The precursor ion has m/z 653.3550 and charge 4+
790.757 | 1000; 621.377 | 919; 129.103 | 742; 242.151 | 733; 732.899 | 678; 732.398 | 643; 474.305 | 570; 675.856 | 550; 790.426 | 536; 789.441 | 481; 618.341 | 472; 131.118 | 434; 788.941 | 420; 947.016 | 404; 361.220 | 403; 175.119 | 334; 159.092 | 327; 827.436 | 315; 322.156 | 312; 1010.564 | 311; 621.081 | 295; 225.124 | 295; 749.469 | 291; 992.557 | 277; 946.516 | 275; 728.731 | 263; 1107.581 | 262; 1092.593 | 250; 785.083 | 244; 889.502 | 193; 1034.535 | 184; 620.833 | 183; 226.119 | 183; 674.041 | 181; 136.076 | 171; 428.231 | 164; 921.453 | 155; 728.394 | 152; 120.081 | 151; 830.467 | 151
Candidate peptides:
1) IQWYKDSLLLDKDNEKFLSVR (almost certain, 99%)
Theoretical neutral mass: 2609.3853 Da; Error: +2.1 ppm; Intensity explained: 78%; Bond coverage: 16 of 20; Source protein: Interleukin-1 receptor type 2 (IL1R2, P27930); Order not shown by the fragments: I1-Q2, D6-S7, N14-E15, S19-V20
Matched peaks: 120.081 [Imm-F] | 136.076 [Imm-Y] | 159.092 [Imm-W] | 175.119 [y1] | 225.124 [b2-17] | 242.151 [b2] | 361.220 [y3] | 428.231 [b3] | 474.305 [y4] | 618.341 [y10^2+] | 621.377 [y5] | 674.041 [y17^3+] | 675.856 [y11^2+] | 728.394 [y18^3+] | 728.731 [y18^3+ M+1] | 732.398 [y12^2+] | 732.899 [y12^2+ M+1] | 749.469 [y6] | 788.941 [y13^2+] | 789.441 [y13^2+ M+1] | 790.426 [y19^3+] | 790.757 [y19^3+ M+1] | 921.453 [b7] | 946.516 [y16^2+] | 947.016 [y16^2+ M+1] | 992.557 [y8] | 1010.564 [y17^2+] | 1034.535 [b8] | 1107.581 [y9]

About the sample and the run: Derived from Homo sapiens. Protease: trypsin. Fragment ions were generated by HCD.